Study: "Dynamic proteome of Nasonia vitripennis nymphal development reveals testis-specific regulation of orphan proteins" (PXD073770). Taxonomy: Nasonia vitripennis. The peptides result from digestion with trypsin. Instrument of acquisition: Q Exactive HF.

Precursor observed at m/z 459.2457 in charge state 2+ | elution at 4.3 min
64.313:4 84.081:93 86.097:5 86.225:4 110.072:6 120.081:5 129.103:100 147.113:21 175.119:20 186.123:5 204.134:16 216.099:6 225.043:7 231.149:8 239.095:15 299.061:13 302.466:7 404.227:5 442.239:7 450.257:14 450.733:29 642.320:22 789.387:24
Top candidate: KFAETHGK 99%
Modified residues: none | Formula: C41H64N12O12 | Monoisotopic mass: 916.4767 Da | Error: +0.2 ppm | Explained intensity: 75% | Backbone bonds with an ion: 5 of 7 | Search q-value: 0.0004 | Organism: Nasonia vitripennis | Precursor neutral mass: 916.477 Da | Residues the ladder does not order: A3-E4, T5-H6
What each peak is: 129.103 [y1-H2O], 84.081 [imm(K-NH3)], 450.733 [precursor-NH3(2+)], 789.387 [y7], 642.320 [y6], 147.113 [y1], 204.134 [y2], 442.239 [y4], 110.072 [imm(H)], 120.081 [imm(F)], 186.123 [y2-H2O]